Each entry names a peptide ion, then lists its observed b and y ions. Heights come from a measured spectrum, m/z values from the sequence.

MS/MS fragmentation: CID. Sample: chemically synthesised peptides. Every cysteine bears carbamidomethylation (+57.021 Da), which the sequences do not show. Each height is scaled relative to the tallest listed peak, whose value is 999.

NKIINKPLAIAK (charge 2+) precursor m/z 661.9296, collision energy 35
218.150 [62] "y2" / 243.145 [162] "b2" / 331.234 [37] "y3" / 356.229 [347] "b3" / 370.755 [6] "y7++" /
402.271 [31] "y4" / 427.777 [23] "y8++" / 461.298 [7] "b8++" / 469.313 [218] "b4" / 484.319 [17] "y9++" /
496.816 [17] "b9++" / 515.355 [29] "y5" / 540.861 [261] "y10++" / 553.358 [30] "b10++" / 583.356 [54] "b5" /
588.877 [131] "b11++" / 612.408 [296] "y6" / 711.451 [99] "b6" / 740.503 [128] "y7" / 808.504 [9] "b7" /
854.546 [436] "y8" / 921.588 [40] "b8" / 967.630 [999] "y9" / 992.625 [78] "b9" / 1080.714 [492] "y10" /
1105.709 [247] "b10" / 1176.746 [110] "b11"

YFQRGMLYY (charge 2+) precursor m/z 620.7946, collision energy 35
182.081 [65] "y1" / 298.153 [2] "b4++" / 311.139 [51] "b2" / 345.145 [509] "y2" / 392.184 [13] "b6++" /
439.198 [63] "b3" / 448.726 [84] "b7++" / 458.229 [90] "y3" / 530.258 [927] "b8++" / 539.263 [23] "y8++" /
589.269 [33] "y4" / 595.299 [98] "b4" / 646.291 [19] "y5" / 652.320 [22] "b5" / 783.361 [288] "b6" /
802.392 [65] "y6" / 896.445 [999] "b7" / 930.450 [189] "y7" / 1059.508 [459] "b8" / 1077.519 [13] "y8"

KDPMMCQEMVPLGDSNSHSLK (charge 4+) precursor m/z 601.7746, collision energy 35
171.095 [1] "b3++" / 191.111 [2] "y5+++" / 229.126 [22] "y6+++" / 244.129 [23] "b2" / 258.136 [18] "y7+++" /
260.197 [15] "y2" / 286.164 [5] "y5++" / 296.479 [8] "y8+++" / 302.135 [18] "b5++" / 315.486 [10] "y9+++" /
341.182 [16] "b3" / 343.185 [14] "y6++" / 347.229 [7] "y3" / 353.181 [12] "y10+++" / 382.150 [81] "b6++" /
385.532 [146] "y11+++" / 386.701 [24] "y7++" / 418.554 [24] "y12+++" / 444.215 [21] "y8++" / 446.180 [94] "b7++" /
462.234 [14] "y13+++" / 472.222 [115] "b4" / 484.288 [28] "y4" / 505.249 [25] "y14+++" / 510.701 [189] "b8++" /
529.267 [46] "y10++" / 547.935 [54] "y15+++" / 571.320 [66] "y5" / 576.221 [129] "b9++" / 577.794 [999] "y11++" /
625.755 [144] "b10++" / 627.328 [237] "y12++" / 644.959 [94] "y17+++" / 674.282 [74] "b11++" / 685.363 [21] "y6" /
686.623 [47] "b18+++" / 688.639 [34] "y18+++" / 692.848 [520] "y13++" / 720.990 [142] "y19+++" / 730.824 [61] "b12++" /
753.328 [44] "b20+++" / 757.369 [356] "y14++" / 759.332 [59] "y20+++" / 759.335 [59] "b13++" / 763.294 [85] "b6" /
772.395 [36] "y7" / 816.848 [62] "b14++" / 821.399 [165] "y15++" / 860.364 [9] "b15++" / 887.422 [10] "y8" /
891.352 [33] "b7" / 901.414 [32] "y16++" / 917.386 [5] "b16++" / 944.443 [24] "y9" / 960.902 [5] "b17++" /
966.934 [5] "y17++" / 1020.395 [10] "b8" / 1029.431 [3] "b18++" / 1032.454 [2] "y18++" / 1057.527 [3] "y10" /
1072.947 [7] "b19++" / 1151.435 [11] "b9" / 1154.580 [8] "y11" / 1250.504 [24] "b10" / 1347.556 [2] "b11"

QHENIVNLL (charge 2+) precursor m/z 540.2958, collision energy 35
245.186 [100] "y2" / 255.109 [3] "b4++" / 266.125 [3] "b2" / 359.229 [120] "y3" / 361.185 [9] "b6++" /
395.167 [7] "b3" / 418.206 [199] "b7++" / 458.297 [112] "y4" / 474.749 [999] "b8++" / 476.267 [17] "y8++" /
509.210 [30] "b4" / 571.381 [5] "y5" / 622.294 [146] "b5" / 685.424 [4] "y6" / 721.363 [273] "b6" /
814.467 [3] "y7" / 835.406 [236] "b7" / 948.490 [53] "b8" / 951.526 [1] "y8"